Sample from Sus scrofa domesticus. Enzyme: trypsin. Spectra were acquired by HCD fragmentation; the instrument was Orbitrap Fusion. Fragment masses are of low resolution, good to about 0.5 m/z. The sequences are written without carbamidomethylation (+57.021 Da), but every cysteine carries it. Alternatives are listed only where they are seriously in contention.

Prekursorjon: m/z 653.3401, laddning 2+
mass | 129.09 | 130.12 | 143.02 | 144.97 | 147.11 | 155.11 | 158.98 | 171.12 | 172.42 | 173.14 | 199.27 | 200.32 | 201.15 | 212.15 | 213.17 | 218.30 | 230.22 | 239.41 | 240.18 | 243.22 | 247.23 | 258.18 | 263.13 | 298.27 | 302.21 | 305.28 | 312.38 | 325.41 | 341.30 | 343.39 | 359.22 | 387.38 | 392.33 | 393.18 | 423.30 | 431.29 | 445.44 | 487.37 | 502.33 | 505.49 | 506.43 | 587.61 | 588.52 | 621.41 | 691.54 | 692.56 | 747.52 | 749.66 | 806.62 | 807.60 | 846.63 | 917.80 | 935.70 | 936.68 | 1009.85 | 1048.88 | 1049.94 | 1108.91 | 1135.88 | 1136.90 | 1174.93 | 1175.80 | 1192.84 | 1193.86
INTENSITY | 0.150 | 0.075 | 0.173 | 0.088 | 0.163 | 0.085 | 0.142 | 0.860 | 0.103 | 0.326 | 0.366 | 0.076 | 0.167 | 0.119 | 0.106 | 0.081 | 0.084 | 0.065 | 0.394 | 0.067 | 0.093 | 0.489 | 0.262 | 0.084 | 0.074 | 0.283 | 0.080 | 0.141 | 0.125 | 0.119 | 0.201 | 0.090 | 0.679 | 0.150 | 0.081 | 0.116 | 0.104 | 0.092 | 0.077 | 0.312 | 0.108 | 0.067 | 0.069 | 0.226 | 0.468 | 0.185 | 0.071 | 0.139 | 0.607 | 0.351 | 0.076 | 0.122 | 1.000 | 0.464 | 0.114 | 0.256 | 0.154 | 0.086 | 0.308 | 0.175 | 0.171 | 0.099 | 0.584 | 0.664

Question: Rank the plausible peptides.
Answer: IGSLEDWLSSAK, 99%

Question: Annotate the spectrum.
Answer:
- y1 +K, 147.11
- y2 +A, 218.30
- y3 +S, 305.28
- y4 +S, 392.33
- y5 +L, 505.49
- y6 +W, 691.54
- y7 +D, 806.62
- y8 +E, 935.70
- y9 +L, 1048.88
- y10 +S, 1135.88
- y11 +G, 1192.84
- b2 +IG, 171.12
- b3 +S, 258.18
- y5-H2O, 487.37
- b3-H2O, 240.18
- a3, 230.22
- a4, 343.39
- a6, 587.61
- y4 iso1, 393.18
- y5 iso1, 506.43
- y6 iso1, 692.56
- y7 iso1, 807.60
- y8 iso1, 936.68
- y9 iso1, 1049.94
- y10 iso1, 1136.90

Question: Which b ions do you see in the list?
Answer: b2 and b3.